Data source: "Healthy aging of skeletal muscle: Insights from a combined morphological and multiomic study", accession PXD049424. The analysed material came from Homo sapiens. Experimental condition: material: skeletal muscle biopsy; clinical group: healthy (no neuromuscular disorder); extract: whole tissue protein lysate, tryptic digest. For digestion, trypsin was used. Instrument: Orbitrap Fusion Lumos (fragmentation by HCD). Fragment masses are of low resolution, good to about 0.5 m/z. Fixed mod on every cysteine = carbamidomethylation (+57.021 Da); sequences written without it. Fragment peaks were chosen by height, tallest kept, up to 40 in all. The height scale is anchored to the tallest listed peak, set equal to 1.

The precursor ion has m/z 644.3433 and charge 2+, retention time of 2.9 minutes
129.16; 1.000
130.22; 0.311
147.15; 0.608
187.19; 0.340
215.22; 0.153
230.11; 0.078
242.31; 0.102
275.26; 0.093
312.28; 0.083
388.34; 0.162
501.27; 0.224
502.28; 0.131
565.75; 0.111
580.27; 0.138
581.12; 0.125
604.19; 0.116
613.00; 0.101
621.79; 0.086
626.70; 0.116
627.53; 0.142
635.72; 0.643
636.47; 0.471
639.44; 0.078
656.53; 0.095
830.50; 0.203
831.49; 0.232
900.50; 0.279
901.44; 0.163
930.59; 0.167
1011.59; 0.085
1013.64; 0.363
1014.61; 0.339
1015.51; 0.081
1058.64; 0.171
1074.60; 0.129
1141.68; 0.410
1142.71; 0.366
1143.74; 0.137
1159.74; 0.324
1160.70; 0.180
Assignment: KTQVTN[+0.9840]NPGTVK, probability 0.30 or KTQVTNN[+0.9840]PGTVK, probability 0.15 or KTQ[+0.9840]VTNNPGTVK, probability 0.05 or another sequence or form, probability 0.50
Localization is not certain.
Precursor neutral mass: 1286.672 Da
Labelled peaks for the leading candidate:
mz,ion
129.16,y1-18
147.15,y1
230.11,b2
501.27,y5
635.72,p-18^2+
831.49,y8
930.59,y9
1058.64,y10
1141.68,b11
1142.71,b11 M+1
1159.74,y11
1160.70,y11 M+1